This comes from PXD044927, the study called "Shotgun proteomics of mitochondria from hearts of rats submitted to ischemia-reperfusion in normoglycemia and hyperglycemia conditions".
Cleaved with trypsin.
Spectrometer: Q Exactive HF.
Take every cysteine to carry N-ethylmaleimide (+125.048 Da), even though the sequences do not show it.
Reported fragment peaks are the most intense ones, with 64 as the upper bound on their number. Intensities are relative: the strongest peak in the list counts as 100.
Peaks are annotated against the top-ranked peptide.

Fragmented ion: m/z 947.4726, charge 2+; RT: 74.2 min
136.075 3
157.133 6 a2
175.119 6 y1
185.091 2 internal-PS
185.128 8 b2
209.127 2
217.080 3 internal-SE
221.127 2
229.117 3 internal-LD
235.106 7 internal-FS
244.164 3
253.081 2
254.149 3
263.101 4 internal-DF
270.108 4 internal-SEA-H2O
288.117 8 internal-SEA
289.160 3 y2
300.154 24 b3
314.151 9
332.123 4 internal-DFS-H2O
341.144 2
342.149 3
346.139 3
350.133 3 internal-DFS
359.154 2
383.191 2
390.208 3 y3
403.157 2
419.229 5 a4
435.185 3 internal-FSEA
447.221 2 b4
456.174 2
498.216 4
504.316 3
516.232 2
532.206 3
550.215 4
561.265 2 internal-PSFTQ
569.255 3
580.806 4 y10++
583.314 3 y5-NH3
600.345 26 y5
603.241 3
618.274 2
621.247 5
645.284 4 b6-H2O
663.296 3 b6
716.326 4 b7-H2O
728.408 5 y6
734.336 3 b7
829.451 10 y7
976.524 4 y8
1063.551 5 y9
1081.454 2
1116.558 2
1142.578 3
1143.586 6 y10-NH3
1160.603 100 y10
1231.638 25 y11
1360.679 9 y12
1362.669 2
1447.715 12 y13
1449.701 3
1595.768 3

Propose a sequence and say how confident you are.
* ALDFSEAPSFTQPLTNR (99%)

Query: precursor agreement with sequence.
Error +2.0 ppm vs. calculated m/z 947.4707.

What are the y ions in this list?
y1, y2, y3, y5, y6, y7, y8, y9, y10, y11, y12 and y13.

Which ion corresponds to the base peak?
Peak at m/z 1160.603, assigned y10: the last 10 residues (PSFTQPLTNR), charge 1+.

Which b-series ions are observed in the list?
b2, b3, b4, b6 and b7.